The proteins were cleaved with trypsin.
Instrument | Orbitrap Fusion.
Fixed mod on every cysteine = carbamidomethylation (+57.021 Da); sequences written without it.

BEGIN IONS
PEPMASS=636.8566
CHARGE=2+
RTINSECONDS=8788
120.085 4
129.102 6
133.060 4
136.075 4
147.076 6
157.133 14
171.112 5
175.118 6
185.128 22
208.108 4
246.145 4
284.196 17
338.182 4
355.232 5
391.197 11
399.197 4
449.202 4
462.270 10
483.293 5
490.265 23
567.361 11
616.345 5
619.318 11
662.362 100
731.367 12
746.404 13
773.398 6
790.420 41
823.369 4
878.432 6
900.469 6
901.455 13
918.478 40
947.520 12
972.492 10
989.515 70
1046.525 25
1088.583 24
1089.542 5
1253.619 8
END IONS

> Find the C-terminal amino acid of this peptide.
Arginine (R)

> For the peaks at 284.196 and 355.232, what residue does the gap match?
Subtraction gives 71.036, which matches the residue mass of alanine (A) (71.037).

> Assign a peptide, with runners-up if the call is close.
ALVAQQPAGVYR
How sure: 0.99

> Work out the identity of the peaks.
175.118 [y1], 338.182 [y2], 662.362 [y6], 790.420 [y7], 918.478 [y8], 989.515 [y9], 1088.583 [y10], 185.128 [b2], 284.196 [b3], 355.232 [b4], 483.293 [b5], 773.398 [y7-17], 901.455 [y8-17], 972.492 [y9-17], 157.133 [a2], 171.112 [VA internal], 391.197 [AGVY internal], 136.075 [imm Y]

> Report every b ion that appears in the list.
b2, b3, b4 and b5.

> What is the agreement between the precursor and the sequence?
theoretical_mz=636.8566; error=0.0 ppm.

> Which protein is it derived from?
Transcriptional regulator (APY09_01605, A0A0V8RYE9), residues 9 to 20; the same sequence is also encoded elsewhere (other genes: 3).

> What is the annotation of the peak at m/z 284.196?
The signal at m/z 284.196 is annotated b3: the first 3 residues (ALV), charge 1+.